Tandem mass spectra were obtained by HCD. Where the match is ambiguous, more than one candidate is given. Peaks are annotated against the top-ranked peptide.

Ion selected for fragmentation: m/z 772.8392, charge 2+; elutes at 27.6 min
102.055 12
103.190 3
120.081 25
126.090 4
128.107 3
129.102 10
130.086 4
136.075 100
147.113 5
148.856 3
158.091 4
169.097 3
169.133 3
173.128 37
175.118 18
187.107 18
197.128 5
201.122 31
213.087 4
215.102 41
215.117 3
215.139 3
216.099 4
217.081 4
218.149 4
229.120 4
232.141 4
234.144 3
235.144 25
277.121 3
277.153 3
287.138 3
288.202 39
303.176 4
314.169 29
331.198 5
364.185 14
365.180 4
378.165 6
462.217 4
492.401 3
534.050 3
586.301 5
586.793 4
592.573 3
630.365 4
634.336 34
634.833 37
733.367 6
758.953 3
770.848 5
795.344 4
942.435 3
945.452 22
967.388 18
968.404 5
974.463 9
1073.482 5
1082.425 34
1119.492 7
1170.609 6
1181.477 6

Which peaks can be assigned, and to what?
mz,ion
136.075,Imm-Y
215.102,internal VD
288.202,y2
173.128,a2
1082.425,y9
201.122,b2
967.388,y8
175.118,y1
187.107,internal VD-CO
364.185,b3
1181.477,y10
378.165,internal YVD
795.344,y6
158.091,y1-NH3
277.153,internal LY

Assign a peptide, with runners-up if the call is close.
SLYVDGDC[+57.0215]TMDIR (99%)

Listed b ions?
b2 and b3.

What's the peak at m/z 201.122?
m/z 201.122 is identified as b2, representing the first 2 residues (SL), charge 1+.

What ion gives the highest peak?
m/z 136.075 is labelled Imm-Y, which refers to the immonium ion of tyrosine.